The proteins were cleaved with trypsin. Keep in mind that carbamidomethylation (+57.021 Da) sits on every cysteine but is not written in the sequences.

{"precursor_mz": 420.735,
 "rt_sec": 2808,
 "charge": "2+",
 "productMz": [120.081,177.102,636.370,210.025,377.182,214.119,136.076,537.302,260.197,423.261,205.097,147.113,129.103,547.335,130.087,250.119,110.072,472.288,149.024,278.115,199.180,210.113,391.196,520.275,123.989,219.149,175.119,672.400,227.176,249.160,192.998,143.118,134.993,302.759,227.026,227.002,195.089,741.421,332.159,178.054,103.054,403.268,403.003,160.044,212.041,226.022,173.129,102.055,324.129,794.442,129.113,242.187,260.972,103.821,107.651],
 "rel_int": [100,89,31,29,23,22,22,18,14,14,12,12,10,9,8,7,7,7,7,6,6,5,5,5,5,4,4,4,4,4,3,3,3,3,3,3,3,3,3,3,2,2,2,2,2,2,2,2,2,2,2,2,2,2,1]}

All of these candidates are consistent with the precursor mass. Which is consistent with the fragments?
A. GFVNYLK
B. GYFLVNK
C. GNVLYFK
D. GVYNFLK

GFVNYLK (A). The b and y ions that match come to 6 for A, 1 for B, 1 for C and 2 for D.

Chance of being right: 95%
Peak annotations: y1 = 147.113, y2 = 260.197, y3 = 423.261, y4 = 537.302, y5 = 636.370, b2 = 205.097, y1-H2O = 129.103, y1-NH3 = 130.087, y2-H2O = 242.187, y4-NH3 = 520.275, a2 = 177.102, internal VN = 214.119, internal NY-CO = 250.119, internal NY = 278.115, internal VNY = 377.182, internal NYL = 391.196, immonium F = 120.081, immonium Y = 136.076